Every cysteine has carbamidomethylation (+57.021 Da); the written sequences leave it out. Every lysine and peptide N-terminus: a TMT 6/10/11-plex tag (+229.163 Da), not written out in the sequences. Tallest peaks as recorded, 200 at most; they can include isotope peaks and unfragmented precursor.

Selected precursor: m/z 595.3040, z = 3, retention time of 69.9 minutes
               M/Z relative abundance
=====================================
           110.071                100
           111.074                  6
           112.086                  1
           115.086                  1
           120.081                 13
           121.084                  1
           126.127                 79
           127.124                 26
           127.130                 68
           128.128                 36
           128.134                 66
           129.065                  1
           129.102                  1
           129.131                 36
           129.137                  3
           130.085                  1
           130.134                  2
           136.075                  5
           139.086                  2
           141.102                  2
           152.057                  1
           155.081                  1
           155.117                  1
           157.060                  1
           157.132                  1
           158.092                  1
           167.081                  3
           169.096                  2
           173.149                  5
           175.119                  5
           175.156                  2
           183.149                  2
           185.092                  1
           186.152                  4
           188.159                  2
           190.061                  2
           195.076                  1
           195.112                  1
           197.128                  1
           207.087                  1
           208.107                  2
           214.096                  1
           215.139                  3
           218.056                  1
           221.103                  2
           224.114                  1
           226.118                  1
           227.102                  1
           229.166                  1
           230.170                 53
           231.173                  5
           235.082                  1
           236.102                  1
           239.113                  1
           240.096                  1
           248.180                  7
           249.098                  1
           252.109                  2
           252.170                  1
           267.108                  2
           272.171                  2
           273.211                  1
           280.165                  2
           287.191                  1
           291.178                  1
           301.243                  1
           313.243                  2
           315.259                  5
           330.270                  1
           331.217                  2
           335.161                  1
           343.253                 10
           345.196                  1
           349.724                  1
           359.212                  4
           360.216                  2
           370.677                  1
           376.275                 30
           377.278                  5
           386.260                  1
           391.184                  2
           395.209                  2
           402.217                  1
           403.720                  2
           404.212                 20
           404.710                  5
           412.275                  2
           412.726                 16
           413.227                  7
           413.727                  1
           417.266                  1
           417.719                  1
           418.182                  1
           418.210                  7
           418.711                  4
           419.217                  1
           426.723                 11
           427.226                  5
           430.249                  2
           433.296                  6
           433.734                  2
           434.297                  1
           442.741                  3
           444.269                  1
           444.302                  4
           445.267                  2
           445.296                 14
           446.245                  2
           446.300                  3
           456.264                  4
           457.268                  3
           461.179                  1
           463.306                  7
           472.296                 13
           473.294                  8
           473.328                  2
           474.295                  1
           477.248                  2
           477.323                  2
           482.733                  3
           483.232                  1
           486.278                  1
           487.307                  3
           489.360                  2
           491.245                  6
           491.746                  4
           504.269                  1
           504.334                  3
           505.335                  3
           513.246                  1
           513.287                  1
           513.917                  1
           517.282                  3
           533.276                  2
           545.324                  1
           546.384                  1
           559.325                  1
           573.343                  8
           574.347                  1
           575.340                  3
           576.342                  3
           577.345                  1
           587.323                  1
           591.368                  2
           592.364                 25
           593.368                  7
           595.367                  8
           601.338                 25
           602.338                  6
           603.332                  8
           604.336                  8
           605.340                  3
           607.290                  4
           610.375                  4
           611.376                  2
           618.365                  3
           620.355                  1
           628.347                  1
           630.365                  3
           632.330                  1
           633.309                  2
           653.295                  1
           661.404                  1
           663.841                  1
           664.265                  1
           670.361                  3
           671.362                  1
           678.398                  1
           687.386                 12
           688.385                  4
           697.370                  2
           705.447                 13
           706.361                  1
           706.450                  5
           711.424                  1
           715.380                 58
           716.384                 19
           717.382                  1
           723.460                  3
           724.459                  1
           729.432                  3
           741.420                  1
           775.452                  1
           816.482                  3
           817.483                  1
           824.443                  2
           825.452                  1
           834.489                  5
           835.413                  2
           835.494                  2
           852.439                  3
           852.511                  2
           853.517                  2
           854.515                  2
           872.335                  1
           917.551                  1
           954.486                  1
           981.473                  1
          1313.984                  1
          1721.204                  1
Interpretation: LEENHELFS[Phospho]K
Match probability: 99%
Other candidates: n/a
Mods: phosphorylation on S9
Molecular formula: C71[13C]8H125N16[15N]2O26P
Matched intensity: 72%
Backbone bonds with an ion: 7 of 9
Protein: Gamma-adducin (ADD3, Q9UEY8)
Organism: Homo sapiens
Precursor neutral mass: 1782.890 Da
Stretches of unproven order: L7-S9
Labelled peaks: 376.28: y1 +K; 402.22: y4(2+) +LFS[Phospho]; 343.25: b1 +L; 472.30: b2 +E; 601.34: b3 +E; 715.38: b4 +N; 852.44: b5 +H; 426.72: b5(2+); 981.47: b6 +E; 491.25: b6(2+); 445.30: y2-98; 592.36: y3-98; 705.45: y4-98; 834.49: y5-98; 486.28: y6-98(2+); 697.37: b4-18; 835.41: b5-17; 417.72: b5-18(2+); 418.21: b5-17(2+); 482.73: b6-17(2+); 315.26: a1; 444.30: a2; 573.34: a3; 687.39: a4; 824.44: a5; 224.11: NH-28 internal; 239.11: HE-28 internal; 249.10: HE-18 internal; 252.11: NH internal; 267.11: HE internal; 110.07: immonium H; 120.08: immonium F; 230.17: cleaved tag; 126.13: reporter; 127.12: reporter; 127.13: reporter; 128.13: reporter; 128.13: reporter; 129.13: reporter; 129.14: reporter; 130.13: reporter; 111.07: immonium H iso1; 121.08: immonium F iso1; 231.17: cleaved tag iso1; 377.28: y1 iso1; 418.71: b5-17(2+) iso1; 419.22: b5-17(2+) iso2; 427.23: b5(2+) iso1; 446.30: y2-98 iso1; 483.23: b6-17(2+) iso1; 491.75: b6(2+) iso1; 574.35: a3 iso1; 593.37: y3-98 iso1; 602.34: b3 iso1; 688.39: a4 iso1; 706.45: y4-98 iso1; 716.38: b4 iso1; 717.38: b4 iso2; 825.45: a5 iso1; 835.49: y5-98 iso1

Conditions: In terms of species, the sample is from Homo sapiens. Experimental condition: strain: HuCCT1; material: biliary tract cancer cells; extract: IMAC phosphopeptide enrichment. The digest was prepared with trypsin. The instrument in this experiment was Q Exactive.